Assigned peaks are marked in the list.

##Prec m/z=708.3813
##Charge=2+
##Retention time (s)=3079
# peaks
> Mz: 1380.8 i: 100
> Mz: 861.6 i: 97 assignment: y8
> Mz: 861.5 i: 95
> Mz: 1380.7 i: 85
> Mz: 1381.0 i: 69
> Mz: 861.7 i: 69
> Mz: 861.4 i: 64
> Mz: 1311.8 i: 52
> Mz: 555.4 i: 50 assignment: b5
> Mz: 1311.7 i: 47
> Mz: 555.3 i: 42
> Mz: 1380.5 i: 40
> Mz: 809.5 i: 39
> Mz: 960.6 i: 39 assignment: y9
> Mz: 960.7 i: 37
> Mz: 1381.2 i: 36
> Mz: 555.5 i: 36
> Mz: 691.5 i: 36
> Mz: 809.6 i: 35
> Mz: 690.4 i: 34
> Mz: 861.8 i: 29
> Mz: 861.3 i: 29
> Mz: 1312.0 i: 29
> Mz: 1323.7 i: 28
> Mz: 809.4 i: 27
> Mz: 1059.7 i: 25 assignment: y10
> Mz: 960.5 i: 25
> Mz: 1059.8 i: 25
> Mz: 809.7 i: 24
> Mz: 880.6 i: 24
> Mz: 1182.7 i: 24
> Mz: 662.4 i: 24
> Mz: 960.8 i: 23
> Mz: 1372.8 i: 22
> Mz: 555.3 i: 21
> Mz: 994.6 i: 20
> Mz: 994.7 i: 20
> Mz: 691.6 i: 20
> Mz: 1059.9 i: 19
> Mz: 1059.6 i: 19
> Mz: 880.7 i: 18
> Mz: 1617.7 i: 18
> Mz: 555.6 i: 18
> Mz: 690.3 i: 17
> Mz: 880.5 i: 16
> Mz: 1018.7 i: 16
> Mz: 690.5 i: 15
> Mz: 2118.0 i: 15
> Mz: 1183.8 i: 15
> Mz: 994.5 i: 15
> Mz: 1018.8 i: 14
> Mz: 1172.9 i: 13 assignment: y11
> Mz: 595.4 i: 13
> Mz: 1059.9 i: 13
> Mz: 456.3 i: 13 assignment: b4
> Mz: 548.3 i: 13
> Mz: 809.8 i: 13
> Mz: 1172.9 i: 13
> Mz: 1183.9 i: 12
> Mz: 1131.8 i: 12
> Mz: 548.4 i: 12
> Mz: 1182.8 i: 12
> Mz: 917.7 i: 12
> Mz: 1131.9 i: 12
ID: DKIVVPVDTAC(cam)AK
Estimated confidence: probable, 90%
Other possibilities: none in contention
Formula: C61H106N16O20S | Calculated mass: 1414.7490 Da | Matched intensity: 12% | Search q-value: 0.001 | Order not shown by the fragments: D1-K2, P6-K13

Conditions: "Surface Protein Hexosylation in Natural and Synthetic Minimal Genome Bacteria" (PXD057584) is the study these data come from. The study covers Mycoplasmoides genitalium G37 and Mycoplasma mycoides subsp. capri str. GM12. Sample details: strain: JCVI-Syn3A; material: membrane-enriched cell fraction; genotype: synthetic minimal genome; medium: SP4 medium with 3 mg/mL maltose; time: stationary phase; extract: trypsin/Lys-C digest, C18 cleanup. Proteolytic enzyme: trypsin. Which instrument? LTQ Orbitrap Velos Pro. Fragment m/z values are accurate only to about 0.5.